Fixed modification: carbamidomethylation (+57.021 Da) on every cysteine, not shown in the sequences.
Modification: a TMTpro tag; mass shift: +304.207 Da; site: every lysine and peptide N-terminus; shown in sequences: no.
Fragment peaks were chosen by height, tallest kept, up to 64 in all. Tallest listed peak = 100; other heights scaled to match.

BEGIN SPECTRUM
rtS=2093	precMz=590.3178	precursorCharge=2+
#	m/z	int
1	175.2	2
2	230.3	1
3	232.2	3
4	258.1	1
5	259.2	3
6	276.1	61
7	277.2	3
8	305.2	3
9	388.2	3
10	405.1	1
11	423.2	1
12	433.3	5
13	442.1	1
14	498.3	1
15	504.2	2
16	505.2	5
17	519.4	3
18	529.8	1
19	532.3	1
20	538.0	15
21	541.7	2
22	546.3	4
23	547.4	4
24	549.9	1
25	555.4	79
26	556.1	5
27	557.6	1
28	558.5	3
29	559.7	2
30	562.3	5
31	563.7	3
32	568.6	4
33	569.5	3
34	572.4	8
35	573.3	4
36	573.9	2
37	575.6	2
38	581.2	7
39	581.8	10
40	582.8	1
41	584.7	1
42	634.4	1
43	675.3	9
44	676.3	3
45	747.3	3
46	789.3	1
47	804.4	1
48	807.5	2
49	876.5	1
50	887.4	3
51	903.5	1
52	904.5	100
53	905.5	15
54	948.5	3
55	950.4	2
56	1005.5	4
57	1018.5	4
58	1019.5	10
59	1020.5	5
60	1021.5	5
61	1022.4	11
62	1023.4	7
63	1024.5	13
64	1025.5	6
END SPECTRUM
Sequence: QLENDTR - 98%
Theoretical neutral mass: 1178.6216 Da
Error: -0.5 ppm
Intensity explained: 45%
Cleavages seen: 5 of 6
Protein: Retinoblastoma-associated protein (RB1, P06400)
Neutral mass: 1178.621 Da
Ions assigned: 259.2 y2-17 | 276.1 y2 | 433.3 b1 | 505.2 y4 | 546.3 b2 | 675.3 b3 | 676.3 b3 13C | 747.3 y6 | 887.4 b5-17 | 904.5 b5 | 905.5 b5 13C | 1005.5 b6

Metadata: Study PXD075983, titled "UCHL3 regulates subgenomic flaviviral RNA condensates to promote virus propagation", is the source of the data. Biological source: Homo sapiens. Sample conditions: strain: HEK293; material: streptavidin pulldown of cell lysate; extract: biotinylated proteins (BASU proximity labelling, streptavidin enrichment); mixed conditions: ZIKV sfRNA-BoxB or control RNA motif, Zika virus or mock infection. The proteins underwent trypsin digestion. Precursors were fragmented using CID; instrument: Q Exactive HF. MS2 resolution: low (0.5 m/z tolerance).